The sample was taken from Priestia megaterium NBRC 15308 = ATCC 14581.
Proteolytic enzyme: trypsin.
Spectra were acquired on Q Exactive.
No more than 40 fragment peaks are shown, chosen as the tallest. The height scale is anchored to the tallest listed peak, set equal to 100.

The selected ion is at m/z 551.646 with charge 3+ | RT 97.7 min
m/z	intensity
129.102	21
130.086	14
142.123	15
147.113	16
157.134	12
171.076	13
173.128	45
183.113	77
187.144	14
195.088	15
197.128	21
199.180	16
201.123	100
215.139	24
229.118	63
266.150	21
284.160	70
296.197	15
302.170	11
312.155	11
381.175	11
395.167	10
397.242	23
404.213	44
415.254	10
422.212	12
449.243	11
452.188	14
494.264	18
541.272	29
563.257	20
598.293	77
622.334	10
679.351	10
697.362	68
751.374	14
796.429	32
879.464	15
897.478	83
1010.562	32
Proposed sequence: LDLTSLITVVGHGAEK
ID confidence: 0.99
PTMs: none | Molecular formula: C73H125N19O24 | Protein match: Bifunctional protein GlmU (glmU, A0A0B6AYL8) | Neutral mass: 1651.916 Da
Ion assignments:
129.102	21	y1-H2O
130.086	14	y1-NH3
142.123	15	unknown
147.113	16	y1
157.134	12	unknown
171.076	13	unknown
173.128	45	unknown
183.113	77	unknown
187.144	14	int. LT-CO
195.088	15	int. GH
197.128	21	int. LT-H2O
199.180	16	unknown
201.123	100	a2
215.139	24	int. LT
229.118	63	b2
266.150	21	unknown
284.160	70	int. LTS-H2O
296.197	15	unknown
302.170	11	int. LTS
312.155	11	unknown
381.175	11	unknown
395.167	10	int. HGAE
397.242	23	unknown
404.213	44	y4
415.254	10	int. LTSL
422.212	12	unknown
449.243	11	y9++
452.188	14	unknown
494.264	18	unknown
541.272	29	y5
563.257	20	unknown
598.293	77	y6
622.334	10	unknown
679.351	10	y7-H2O
697.362	68	y7
751.374	14	unknown
796.429	32	y8
879.464	15	y9-H2O
897.478	83	y9
1010.562	32	y10